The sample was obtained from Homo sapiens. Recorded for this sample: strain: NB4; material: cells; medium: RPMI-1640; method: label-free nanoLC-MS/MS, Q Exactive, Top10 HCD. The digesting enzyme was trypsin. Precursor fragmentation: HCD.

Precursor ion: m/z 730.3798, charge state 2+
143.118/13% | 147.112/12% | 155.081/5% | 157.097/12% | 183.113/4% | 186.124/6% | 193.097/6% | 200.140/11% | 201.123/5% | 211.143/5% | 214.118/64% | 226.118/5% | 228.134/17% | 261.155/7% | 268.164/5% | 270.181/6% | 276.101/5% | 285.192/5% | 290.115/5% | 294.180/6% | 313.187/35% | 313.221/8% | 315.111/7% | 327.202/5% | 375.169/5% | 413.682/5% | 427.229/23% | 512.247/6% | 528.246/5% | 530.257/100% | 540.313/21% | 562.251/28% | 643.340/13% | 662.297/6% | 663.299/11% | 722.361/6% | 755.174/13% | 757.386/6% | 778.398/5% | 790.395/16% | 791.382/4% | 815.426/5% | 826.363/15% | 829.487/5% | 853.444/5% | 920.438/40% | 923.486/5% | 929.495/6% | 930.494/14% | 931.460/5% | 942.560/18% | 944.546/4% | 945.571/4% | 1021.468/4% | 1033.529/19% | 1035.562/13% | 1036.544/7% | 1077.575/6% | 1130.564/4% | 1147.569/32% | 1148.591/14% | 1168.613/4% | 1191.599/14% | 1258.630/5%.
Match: [Carbamyl]-GLVNLYNLPGDNK
Reliability: firm, 99%
Monoisotopic mass: 1458.7467 Da; Error: -1.1 ppm; Share of listed intensity explained: 58%; Taxon: Homo sapiens; Stretches of unproven order: G1-L2, P9-D11
Marked peaks: {"y1": 147.112, "y2": 261.155, "y5": 530.257, "y6": 643.340, "y7": 757.386, "y8": 920.438, "y9": 1033.529, "y10": 1147.569, "b2": 214.118, "b3": 313.187, "b4": 427.229, "b5": 540.313, "b8": 930.494, "y5-H2O": 512.247, "a2": 186.124, "a3": 285.192, "PG internal": 155.081, "NL-CO internal": 200.140, "LP internal": 211.143, "NL internal": 228.134, "LPG internal": 268.164, "LVN internal": 327.202}